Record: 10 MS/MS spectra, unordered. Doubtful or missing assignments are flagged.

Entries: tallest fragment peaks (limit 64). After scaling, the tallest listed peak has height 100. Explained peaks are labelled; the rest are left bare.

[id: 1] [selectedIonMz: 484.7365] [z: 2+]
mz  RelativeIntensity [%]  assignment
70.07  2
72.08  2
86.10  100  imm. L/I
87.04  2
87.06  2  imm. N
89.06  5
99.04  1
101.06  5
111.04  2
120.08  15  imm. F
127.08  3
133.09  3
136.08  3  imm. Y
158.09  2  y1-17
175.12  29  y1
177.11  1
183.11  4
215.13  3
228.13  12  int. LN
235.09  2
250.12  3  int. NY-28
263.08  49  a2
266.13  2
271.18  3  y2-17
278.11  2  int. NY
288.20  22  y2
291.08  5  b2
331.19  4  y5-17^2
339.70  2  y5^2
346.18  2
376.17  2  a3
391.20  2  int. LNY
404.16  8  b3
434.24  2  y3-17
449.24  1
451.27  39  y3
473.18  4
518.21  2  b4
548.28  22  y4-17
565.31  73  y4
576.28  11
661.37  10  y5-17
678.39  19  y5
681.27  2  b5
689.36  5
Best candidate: C(pyrocam)FLNYLR
Est. probability: 0.75

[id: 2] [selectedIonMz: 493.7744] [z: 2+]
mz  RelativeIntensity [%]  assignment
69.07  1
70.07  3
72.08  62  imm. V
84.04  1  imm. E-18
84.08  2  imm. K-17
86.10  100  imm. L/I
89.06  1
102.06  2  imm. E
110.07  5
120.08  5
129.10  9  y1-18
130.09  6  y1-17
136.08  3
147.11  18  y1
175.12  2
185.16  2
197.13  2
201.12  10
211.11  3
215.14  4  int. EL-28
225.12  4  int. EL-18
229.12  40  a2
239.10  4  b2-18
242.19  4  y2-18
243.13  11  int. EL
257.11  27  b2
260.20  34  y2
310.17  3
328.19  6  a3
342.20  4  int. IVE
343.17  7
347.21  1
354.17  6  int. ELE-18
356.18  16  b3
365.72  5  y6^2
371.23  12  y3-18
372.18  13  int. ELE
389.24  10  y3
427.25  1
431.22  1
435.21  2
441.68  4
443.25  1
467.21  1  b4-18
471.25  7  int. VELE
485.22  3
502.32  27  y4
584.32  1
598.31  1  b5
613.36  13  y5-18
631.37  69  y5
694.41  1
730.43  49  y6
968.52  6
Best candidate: (fo)-DIVELELK
Est. probability: 0.80

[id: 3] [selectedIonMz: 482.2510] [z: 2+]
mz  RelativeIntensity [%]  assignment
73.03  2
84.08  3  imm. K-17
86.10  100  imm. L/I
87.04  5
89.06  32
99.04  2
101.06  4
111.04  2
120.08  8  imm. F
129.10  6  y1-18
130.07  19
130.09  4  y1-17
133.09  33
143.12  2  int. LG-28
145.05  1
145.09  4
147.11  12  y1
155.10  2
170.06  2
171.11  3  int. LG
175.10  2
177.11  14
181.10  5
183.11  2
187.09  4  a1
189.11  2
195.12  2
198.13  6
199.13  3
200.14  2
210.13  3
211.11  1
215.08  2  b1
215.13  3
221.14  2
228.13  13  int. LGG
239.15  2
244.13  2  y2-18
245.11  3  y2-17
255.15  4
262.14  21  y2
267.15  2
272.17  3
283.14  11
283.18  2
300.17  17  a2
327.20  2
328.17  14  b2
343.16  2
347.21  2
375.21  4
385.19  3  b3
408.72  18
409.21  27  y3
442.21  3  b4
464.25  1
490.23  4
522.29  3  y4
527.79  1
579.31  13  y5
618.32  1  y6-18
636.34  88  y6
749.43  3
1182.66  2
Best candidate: (fo)-WLGGIFDK
Est. probability: 0.85
Modified residues: formylation on the N-terminus; Molecular formula: C47H66N10O12; Mass error: +1.3 ppm; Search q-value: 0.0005; Order not fixed by the main ion series: none

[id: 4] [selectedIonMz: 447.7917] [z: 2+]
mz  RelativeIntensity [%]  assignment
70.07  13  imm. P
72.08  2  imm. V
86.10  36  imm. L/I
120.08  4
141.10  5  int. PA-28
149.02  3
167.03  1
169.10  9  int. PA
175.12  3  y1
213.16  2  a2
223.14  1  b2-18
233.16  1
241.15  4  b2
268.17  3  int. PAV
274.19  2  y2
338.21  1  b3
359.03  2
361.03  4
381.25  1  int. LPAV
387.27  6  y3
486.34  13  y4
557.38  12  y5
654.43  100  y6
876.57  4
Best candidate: (fo)-VLPAVIVR
Est. probability: 0.85
Modified residues: formylation on the N-terminus; Molecular formula: C42H75N11O10; Mass error: -1.1 ppm; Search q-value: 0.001; Order not fixed by the main ion series: V1-L2

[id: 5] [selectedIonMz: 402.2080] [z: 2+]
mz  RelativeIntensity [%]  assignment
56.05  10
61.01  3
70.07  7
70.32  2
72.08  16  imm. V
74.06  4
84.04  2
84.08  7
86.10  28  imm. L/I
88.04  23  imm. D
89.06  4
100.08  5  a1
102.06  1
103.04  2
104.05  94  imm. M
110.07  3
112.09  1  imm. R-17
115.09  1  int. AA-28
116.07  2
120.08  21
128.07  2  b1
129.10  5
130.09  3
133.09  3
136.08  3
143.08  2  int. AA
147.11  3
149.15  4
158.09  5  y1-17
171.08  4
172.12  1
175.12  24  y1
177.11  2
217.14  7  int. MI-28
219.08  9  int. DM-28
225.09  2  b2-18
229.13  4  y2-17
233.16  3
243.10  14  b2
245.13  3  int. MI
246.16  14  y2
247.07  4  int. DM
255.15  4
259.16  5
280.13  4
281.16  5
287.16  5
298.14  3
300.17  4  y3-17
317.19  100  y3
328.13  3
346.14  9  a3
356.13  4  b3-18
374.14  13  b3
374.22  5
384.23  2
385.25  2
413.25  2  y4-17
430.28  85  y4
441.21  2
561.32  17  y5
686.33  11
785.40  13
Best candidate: (fo)-VDMIAAR
Est. probability: 0.85
Modified residues: formylation on the N-terminus; Molecular formula: C33H58N10O11S; Mass error: +0.9 ppm; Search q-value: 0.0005; Order not fixed by the main ion series: none

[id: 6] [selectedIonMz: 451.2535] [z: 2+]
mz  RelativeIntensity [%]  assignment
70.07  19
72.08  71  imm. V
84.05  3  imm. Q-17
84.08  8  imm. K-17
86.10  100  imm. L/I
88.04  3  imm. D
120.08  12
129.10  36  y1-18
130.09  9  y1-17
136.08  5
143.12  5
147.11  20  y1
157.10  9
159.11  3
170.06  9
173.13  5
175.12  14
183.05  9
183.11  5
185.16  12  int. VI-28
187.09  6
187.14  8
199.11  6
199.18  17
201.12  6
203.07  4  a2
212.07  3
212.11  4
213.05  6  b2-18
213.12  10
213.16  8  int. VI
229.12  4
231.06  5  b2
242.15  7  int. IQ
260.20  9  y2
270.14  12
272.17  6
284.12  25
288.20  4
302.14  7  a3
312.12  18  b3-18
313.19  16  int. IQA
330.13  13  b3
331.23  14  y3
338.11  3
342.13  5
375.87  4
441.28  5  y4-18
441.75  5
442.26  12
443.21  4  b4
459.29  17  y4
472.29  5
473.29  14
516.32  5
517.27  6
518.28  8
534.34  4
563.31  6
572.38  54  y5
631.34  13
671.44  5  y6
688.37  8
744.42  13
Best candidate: (fo)-DSVIQALK
Est. probability: 0.75
Runners-up: DS(fo)VIQALK (confidence 0.10)
The site of the modification is ambiguous.

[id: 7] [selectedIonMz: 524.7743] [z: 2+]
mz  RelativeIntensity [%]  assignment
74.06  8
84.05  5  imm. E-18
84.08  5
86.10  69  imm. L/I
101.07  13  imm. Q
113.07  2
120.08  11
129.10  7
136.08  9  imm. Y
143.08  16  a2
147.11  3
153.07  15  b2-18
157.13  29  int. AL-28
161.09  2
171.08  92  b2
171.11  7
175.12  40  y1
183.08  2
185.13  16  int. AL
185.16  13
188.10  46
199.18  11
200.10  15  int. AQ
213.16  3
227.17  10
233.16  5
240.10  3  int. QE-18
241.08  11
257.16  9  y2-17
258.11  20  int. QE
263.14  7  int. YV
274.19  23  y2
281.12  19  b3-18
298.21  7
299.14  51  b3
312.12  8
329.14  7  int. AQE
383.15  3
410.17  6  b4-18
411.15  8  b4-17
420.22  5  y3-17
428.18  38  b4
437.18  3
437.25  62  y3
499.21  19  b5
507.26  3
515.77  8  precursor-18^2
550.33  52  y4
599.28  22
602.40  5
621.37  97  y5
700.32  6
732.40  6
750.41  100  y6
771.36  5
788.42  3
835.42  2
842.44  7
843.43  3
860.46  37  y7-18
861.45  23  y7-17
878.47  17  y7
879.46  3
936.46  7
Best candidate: (fo)-AAQEALYVR
Est. probability: 0.85
Modified residues: formylation on the N-terminus; Molecular formula: C46H73N13O15; Mass error: -0.8 ppm; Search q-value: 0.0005; Order not fixed by the main ion series: A1-A2

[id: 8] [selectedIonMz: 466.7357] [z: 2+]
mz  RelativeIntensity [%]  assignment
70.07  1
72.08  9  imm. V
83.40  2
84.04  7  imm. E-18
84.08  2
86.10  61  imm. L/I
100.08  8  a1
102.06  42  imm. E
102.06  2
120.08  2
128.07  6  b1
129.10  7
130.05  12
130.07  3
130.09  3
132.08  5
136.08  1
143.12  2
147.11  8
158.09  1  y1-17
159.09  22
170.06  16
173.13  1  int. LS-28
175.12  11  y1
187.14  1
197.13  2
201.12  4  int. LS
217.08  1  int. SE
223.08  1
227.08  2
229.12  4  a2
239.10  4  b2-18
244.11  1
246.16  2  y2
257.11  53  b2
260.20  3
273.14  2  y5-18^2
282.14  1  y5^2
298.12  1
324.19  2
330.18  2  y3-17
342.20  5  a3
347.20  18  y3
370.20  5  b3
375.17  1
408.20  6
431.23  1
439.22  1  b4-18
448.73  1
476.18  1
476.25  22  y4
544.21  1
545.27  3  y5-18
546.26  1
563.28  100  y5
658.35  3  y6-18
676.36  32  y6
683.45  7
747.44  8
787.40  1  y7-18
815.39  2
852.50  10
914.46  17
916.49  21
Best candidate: (fo)-VELSETAR
Est. probability: 0.85
Modified residues: formylation on the N-terminus; Molecular formula: C38H65N11O16; Mass error: -4.5 ppm; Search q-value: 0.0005; Order not fixed by the main ion series: none

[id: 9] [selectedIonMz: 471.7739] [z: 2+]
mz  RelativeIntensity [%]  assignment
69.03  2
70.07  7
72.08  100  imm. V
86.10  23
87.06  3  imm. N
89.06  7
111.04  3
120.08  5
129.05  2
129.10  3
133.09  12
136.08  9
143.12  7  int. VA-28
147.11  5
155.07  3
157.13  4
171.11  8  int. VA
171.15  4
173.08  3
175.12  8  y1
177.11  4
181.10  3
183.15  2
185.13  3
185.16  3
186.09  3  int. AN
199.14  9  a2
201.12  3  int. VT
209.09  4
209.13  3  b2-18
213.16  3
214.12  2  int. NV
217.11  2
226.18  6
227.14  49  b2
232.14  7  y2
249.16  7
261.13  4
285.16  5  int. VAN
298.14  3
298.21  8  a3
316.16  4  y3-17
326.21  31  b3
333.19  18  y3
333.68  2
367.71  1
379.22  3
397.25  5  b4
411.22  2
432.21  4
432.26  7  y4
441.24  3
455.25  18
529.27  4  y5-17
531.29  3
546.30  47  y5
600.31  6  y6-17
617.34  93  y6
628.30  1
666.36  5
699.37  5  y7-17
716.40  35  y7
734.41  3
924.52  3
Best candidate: (fo)-VVVANVTGR
Est. probability: 0.85
Modified residues: formylation on the N-terminus; Molecular formula: C40H71N13O13; Mass error: +4.0 ppm; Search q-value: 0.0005; Order not fixed by the main ion series: V1-V2

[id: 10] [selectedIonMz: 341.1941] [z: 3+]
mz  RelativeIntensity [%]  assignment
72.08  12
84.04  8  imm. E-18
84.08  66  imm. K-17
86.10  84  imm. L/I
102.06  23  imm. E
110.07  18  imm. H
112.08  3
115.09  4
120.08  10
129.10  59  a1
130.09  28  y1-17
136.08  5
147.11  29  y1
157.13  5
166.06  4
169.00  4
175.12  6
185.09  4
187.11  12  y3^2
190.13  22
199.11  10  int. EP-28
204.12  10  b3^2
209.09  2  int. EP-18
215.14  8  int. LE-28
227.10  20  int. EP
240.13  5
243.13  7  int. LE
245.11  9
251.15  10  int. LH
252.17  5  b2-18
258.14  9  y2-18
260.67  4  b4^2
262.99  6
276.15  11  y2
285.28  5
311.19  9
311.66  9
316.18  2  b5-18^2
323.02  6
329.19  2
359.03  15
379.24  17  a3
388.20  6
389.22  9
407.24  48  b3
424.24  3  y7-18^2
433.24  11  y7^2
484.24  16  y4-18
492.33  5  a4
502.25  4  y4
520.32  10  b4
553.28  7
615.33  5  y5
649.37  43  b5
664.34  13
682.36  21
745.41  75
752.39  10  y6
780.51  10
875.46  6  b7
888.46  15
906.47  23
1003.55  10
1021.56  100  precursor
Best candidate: (fo)-KLHLEPEK
Est. probability: 0.85
Modified residues: formylation on the N-terminus; Molecular formula: C46H76N12O14; Mass error: +0.1 ppm; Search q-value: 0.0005; Species: Arabidopsis thaliana; Order not fixed by the main ion series: none

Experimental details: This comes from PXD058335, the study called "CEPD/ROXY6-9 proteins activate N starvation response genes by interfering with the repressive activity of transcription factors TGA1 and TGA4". Derived from Arabidopsis thaliana. Proteins were subjected to digestion with trypsin. The peptides were measured on Q Exactive HF. Where isotope peaks gave a fragment's charge, it was converted to its singly charged m/z.